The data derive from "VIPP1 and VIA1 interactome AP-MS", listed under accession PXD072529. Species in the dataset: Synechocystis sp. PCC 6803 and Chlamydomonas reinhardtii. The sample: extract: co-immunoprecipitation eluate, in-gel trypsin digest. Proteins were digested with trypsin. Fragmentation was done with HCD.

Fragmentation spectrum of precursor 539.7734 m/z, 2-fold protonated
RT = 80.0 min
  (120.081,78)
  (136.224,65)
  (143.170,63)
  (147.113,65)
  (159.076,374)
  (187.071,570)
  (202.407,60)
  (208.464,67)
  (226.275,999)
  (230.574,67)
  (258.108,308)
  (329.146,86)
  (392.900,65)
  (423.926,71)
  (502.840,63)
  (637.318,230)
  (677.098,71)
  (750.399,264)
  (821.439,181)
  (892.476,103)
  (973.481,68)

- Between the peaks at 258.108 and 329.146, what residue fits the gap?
  The observed gap, 71.038, agrees with the residue mass of alanine (A), 71.037.

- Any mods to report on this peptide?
  No modification to report.

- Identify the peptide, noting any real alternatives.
  DAAAIEDFVK, 0.99

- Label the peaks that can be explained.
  {"immonium F": 120.081, "y1": 147.113, "a2": 159.076, "b2": 187.071, "b3": 258.108, "b4": 329.146, "y5": 637.318, "y6": 750.399, "y7": 821.439, "y8": 892.476}